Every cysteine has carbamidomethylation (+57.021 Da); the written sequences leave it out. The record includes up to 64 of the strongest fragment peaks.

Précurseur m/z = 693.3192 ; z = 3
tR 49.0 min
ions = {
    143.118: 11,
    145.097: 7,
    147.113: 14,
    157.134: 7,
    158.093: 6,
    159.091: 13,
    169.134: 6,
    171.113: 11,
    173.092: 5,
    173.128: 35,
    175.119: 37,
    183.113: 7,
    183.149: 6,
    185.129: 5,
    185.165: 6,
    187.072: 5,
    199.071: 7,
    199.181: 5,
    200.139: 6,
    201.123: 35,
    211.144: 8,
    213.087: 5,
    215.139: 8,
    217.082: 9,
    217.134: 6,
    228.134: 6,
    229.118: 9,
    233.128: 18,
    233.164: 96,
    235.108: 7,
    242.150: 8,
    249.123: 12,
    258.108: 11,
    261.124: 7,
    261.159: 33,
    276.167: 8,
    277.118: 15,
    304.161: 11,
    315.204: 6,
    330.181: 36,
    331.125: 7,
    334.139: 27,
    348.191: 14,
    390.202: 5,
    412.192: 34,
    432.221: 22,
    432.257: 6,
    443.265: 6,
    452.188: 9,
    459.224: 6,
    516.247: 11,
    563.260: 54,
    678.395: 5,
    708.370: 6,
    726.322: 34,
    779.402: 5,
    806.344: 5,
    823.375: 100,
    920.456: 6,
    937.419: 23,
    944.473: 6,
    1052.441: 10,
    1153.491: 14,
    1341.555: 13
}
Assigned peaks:
- y1, 175.119
- y2, 304.161
- y3, 432.221
- y4, 563.260
- y5, 726.322
- y6, 823.375
- y6++, 412.192
- y7, 937.419
- y8, 1052.441
- y9, 1153.491
- b2, 261.159
- y1-NH3, 158.093
- y6-NH3, 806.344
- a2, 233.164
- internal IA-CO, 157.134
- internal IA, 185.129
- internal EG, 187.072
- internal TD-H2O, 199.071
- internal TD, 217.082
- internal PY-CO, 233.128
- internal FE-CO, 249.123
- internal QE, 258.108
- internal PY, 261.124
- internal FE, 277.118
- internal TDN, 331.125
- internal FEG, 334.139
- internal IFE, 390.202
Best candidate: FIAIFEGM[+15.9949]TDNPYMQER
Match probability: 0.99
Alternatives: none close
Mods: oxidation on M8; Formula: C92H136N22O29S2; Monoisotopic mass: 2076.9285 Da; Precursor error: +3.5 ppm; Bonds covered: 10 of 16; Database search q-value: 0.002; Order not fixed by the main ion series: F1-I2, A3-M8

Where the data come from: Digested with trypsin. Acquisition: HCD on Q Exactive.